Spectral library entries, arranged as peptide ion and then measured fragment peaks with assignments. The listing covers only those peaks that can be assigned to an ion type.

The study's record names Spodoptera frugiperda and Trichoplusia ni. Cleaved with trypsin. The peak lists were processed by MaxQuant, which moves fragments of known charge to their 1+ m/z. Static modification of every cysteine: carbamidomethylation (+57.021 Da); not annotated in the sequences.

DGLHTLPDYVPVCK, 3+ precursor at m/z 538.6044
• 110.072 → 40 = Imm-H
• 129.103 → 36 = y1-H2O
• 130.087 → 17 = y1-NH3
• 133.043 → 10 = Imm-C(cam)
• 136.076 → 97 = Imm-Y
• 147.113 → 28 = y1
• 307.143 → 71 = y2
• 357.159 → 18 = int. PVC
• 406.214 → 11 = y3
• 503.265 → 100 = y4
• 506.237 → 13 = b5-H2O
• 524.251 → 18 = b5
• 619.321 → 25 = b6-H2O
• 637.331 → 25 = b6
• 849.410 → 29 = b8
• 1012.474 → 13 = b9
Certainty: near certain, 99%

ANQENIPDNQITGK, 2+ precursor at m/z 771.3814
• 129.102 → 9 = y1-H2O
• 130.086 → 4 = y1-NH3
• 147.113 → 7 = y1
• 169.061 → 5 = b2-NH3
• 186.087 → 12 = b2
• 200.139 → 4 = int. NI-CO
• 204.134 → 11 = y2
• 213.087 → 4 = int. PD
• 226.082 → 6 = int. EN-H2O
• 228.134 → 3 = int. NI
• 230.114 → 3 = int. QE-CO
• 240.098 → 3 = int. QE-H2O
• 243.109 → 11 = int. NQ
• 244.092 → 4 = int. EN
• 258.108 → 11 = int. QE
• 297.119 → 9 = b3-NH3
• 305.182 → 20 = y3
• 314.146 → 11 = b3
• 327.130 → 8 = int. PDN
• 354.141 → 4 = int. NQE-H2O
• 372.151 → 14 = int. NQE
• 418.266 → 10 = y4
• 426.162 → 4 = b4-NH3
• 440.215 → 4 = int. NIPD
• 443.189 → 6 = b4
• 455.189 → 30 = int. PDNQ
• 540.205 → 6 = b5-NH3
• 557.230 → 5 = b5
• 568.273 → 17 = int. PDNQI
• 652.301 → 3 = b6-H2O
• 653.288 → 6 = b6-NH3
• 660.368 → 13 = y6
• 669.322 → 4 = int. PDNQIT
• 670.318 → 8 = b6
• 775.395 → 5 = y7
• 854.437 → 4 = y8-H2O
• 855.427 → 8 = y8-NH3
• 872.447 → 100 = y8
• 985.534 → 8 = y9
• 1099.575 → 8 = y10
Certainty: near certain, 99%

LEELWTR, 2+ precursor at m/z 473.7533
• 112.087 → 3 = Imm-R-NH3
• 158.092 → 9 = y1-NH3
• 159.092 → 29 = Imm-W
• 175.119 → 50 = y1
• 215.139 → 92 = a2
• 241.082 → 3 = int. EE-H2O
• 243.134 → 44 = b2
• 259.093 → 6 = int. EE
• 259.140 → 11 = y2-NH3
• 276.167 → 18 = y2
• 288.134 → 4 = int. WT
• 372.177 → 11 = b3
• 445.219 → 9 = y3-NH3
• 462.246 → 35 = y3
• 575.330 → 41 = y4
• 686.360 → 16 = y5-H2O
• 704.372 → 100 = y5
• 815.405 → 11 = y6-H2O
• 833.414 → 54 = y6
Certainty: near certain, 99%

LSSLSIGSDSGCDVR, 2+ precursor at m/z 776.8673
• 157.061 → 2 = int. SS-H2O
• 158.092 → 2 = y1-NH3
• 173.128 → 32 = a2
• 175.071 → 3 = int. SS
• 175.119 → 19 = y1
• 183.113 → 13 = b2-H2O
• 201.123 → 28 = b2
• 257.161 → 2 = y2-NH3
• 258.144 → 2 = int. SIG
• 270.145 → 67 = b3-H2O
• 274.187 → 80 = y2
• 288.155 → 20 = b3
• 373.244 → 6 = a4
• 375.186 → 5 = int. SSLS
• 383.229 → 10 = b4-H2O
• 389.214 → 3 = y3
• 401.241 → 2 = b4
• 460.276 → 2 = a5
• 470.261 → 8 = b5-H2O
• 488.272 → 3 = b5
• 549.243 → 1 = y4
• 606.266 → 6 = y5
• 693.297 → 41 = y6
• 808.324 → 11 = y7
• 895.356 → 18 = y8
• 934.368 → 4 = y9-H2O
• 935.356 → 5 = y9-NH3
• 952.378 → 100 = y9
• 1047.447 → 3 = y10-H2O
• 1065.462 → 33 = y10
• 1134.482 → 5 = y11-H2O
• 1152.494 → 48 = y11
• 1265.578 → 5 = y12
• 1352.610 → 5 = y13
• 1439.642 → 2 = y14
Certainty: near certain, 99%